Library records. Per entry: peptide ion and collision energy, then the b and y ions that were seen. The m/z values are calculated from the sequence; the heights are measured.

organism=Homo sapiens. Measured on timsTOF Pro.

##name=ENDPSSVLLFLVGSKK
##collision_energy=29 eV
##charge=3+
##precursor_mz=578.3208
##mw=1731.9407
mz & int & ion \\
244.093 & 83 & b2 \\
362.240 & 18 & y3 \\
419.261 & 24 & y4 \\
446.287 & 43 & y8^2 \\
502.829 & 85 & y9^2 \\
518.330 & 66 & y5 \\
552.363 & 99 & y10^2 \\
595.879 & 28 & y11^2 \\
630.237 & 41 & b6 \\
631.414 & 16 & y6 \\
639.395 & 100 & y12^2 \\
687.921 & 85 & y13^2 \\
729.305 & 31 & b7 \\
745.435 & 78 & y14^2 \\
778.482 & 64 & y7 \\
793.925 & 66 & b15^2 \\
802.456 & 88 & y15^2 \\
842.389 & 20 & b8 \\
891.566 & 40 & y8 \\
1004.650 & 23 & y9 \\
1103.719 & 17 & y10 \\

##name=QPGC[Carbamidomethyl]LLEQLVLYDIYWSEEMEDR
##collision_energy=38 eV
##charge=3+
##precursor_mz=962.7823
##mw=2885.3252
mz & int & ion \\
419.188 & 31 & y3 \\
550.229 & 77 & y4 \\
556.255 & 100 & b5 \\
622.748 & 72 & y9^2 \\
669.339 & 51 & b6 \\
679.272 & 67 & y5 \\
679.290 & 62 & y10^2 \\
808.314 & 96 & y6 \\
874.877 & 72 & y13^2 \\
895.346 & 52 & y7 \\
926.440 & 17 & b8 \\
1039.524 & 47 & b9 \\
1081.426 & 70 & y8 \\
1138.593 & 29 & b10 \\
1244.489 & 20 & y9 \\
1251.677 & 51 & b11 \\

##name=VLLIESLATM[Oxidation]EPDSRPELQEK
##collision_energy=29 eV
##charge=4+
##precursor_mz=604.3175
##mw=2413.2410
mz & int & ion \\
213.160 & 100 & b2 \\
326.244 & 35 & b3 \\
551.280 & 39 & y9^2 \\
599.807 & 4 & y10^2 \\
899.495 & 51 & y7 \\
986.527 & 22 & y8 \\
1045.010 & 30 & y18^2 \\

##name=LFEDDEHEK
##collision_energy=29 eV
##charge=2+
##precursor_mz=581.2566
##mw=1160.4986
mz & int & ion \\
261.160 & 41 & b2 \\
390.202 & 80 & b3 \\
413.214 & 96 & y3 \\
505.229 & 28 & b4 \\
542.257 & 65 & y4 \\
620.256 & 43 & b5 \\
657.284 & 30 & y5 \\
749.299 & 64 & b6 \\
772.311 & 100 & y6 \\
901.353 & 93 & y7 \\
1015.400 & 41 & b8 \\
1048.422 & 49 & y8 \\

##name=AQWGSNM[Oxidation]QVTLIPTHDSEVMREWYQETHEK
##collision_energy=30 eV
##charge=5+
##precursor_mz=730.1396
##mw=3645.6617
mz & int & ion \\
386.182 & 79 & b3 \\
530.236 & 91 & b5 \\
644.279 & 88 & b6 \\
791.314 & 13 & b7 \\
919.373 & 62 & b8 \\
983.934 & 71 & y15^2 \\
1018.441 & 36 & b9 \\
1102.987 & 100 & y17^2 \\
1151.513 & 54 & y18^2 \\

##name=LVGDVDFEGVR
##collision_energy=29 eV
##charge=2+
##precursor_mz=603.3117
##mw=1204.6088
mz & int & ion \\
331.209 & 34 & y3 \\
385.208 & 38 & b4 \\
460.251 & 25 & y4 \\
484.277 & 12 & b5 \\
607.320 & 16 & y5 \\
722.347 & 33 & y6 \\
821.415 & 49 & y7 \\
936.442 & 19 & y8 \\
993.464 & 100 & y9 \\
1092.532 & 29 & y10 \\